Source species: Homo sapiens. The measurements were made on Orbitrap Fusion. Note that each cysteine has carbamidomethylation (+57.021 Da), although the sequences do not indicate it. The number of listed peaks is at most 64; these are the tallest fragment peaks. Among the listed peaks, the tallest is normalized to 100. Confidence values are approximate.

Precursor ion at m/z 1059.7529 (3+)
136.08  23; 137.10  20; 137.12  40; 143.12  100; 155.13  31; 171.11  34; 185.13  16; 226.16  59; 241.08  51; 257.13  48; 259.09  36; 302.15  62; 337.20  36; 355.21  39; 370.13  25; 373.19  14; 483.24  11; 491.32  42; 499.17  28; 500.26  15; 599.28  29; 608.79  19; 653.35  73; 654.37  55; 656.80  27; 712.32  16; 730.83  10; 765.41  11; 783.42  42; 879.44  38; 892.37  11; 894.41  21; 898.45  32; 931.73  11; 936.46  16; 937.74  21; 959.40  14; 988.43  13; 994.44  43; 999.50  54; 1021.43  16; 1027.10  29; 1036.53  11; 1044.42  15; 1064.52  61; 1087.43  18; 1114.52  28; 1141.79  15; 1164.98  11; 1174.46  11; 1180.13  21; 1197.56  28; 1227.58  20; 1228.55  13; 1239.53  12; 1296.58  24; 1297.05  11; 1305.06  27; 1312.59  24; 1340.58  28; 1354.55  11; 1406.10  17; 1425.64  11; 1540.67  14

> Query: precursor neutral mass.
3176.237 Da; that is (m/z − 1.00728) times 3.

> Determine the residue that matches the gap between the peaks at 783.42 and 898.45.
Peak-to-peak difference 115.03; matches aspartate (D), residue mass 115.03.

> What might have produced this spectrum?
1. GLMAGGR(+10.01)PEGQYS(+79.97)EDEDT(+79.97)DTDEYK(+8.01)EAK(+8.01)	almost certain, 99%

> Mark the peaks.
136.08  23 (immonium Y); 137.10  20 (unassigned); 137.12  40 (y1-H2O+); 143.12  100 (a2+); 155.13  31 (y1+); 171.11  34 (b2+); 185.13  16 (unassigned); 226.16  59 (y2+); 241.08  51 (unassigned); 257.13  48 (unassigned); 259.09  36 (unassigned); 302.15  62 (b3+); 337.20  36 (y3-H2O+); 355.21  39 (y3+); 370.13  25 (unassigned); 373.19  14 (b4+); 483.24  11 (unassigned); 491.32  42 (y4+); 499.17  28 (unassigned); 500.26  15 (y8++); 599.28  29 (y10-H3PO4++); 608.79  19 (unassigned); 653.35  73 (b7+); 654.37  55 (y5+); 656.80  27 (y11-H3PO4++); 712.32  16 (unassigned); 730.83  10 (unassigned); 765.41  11 (y6-H2O+); 783.42  42 (y6+); 879.44  38 (b9+); 892.37  11 (unassigned); 894.41  21 (unassigned); 898.45  32 (y7+); 931.73  11 (unassigned); 936.46  16 (b10+); 937.74  21 (unassigned); 959.40  14 (unassigned); 988.43  13 (unassigned); 994.44  43 (unassigned); 999.50  54 (y8+); 1021.43  16 (unassigned); 1027.10  29 (parent-H3PO4+++); 1036.53  11 (a11+); 1044.42  15 (unassigned); 1064.52  61 (b11+); 1087.43  18 (unassigned); 1114.52  28 (y9+); 1141.79  15 (unassigned); 1164.98  11 (unassigned); 1174.46  11 (unassigned); 1180.13  21 (unassigned); 1197.56  28 (y10-H3PO4+); 1227.58  20 (b12+); 1228.55  13 (unassigned); 1239.53  12 (unassigned); 1296.58  24 (unassigned); 1297.05  11 (unassigned); 1305.06  27 (unassigned); 1312.59  24 (y11-H3PO4+); 1340.58  28 (unassigned); 1354.55  11 (unassigned); 1406.10  17 (unassigned); 1425.64  11 (b14-H3PO4+); 1540.67  14 (b15-H3PO4+)

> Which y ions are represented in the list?
y1, y2, y3, y4, y5, y6, y7, y8 and y9.

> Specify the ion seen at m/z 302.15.
Ion b3+ is the peak at m/z 302.15: the first 3 residues (GLM), charge 1+.

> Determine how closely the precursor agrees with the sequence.
Using the theoretical m/z of 1059.7545, one obtains an error of -1.5 ppm.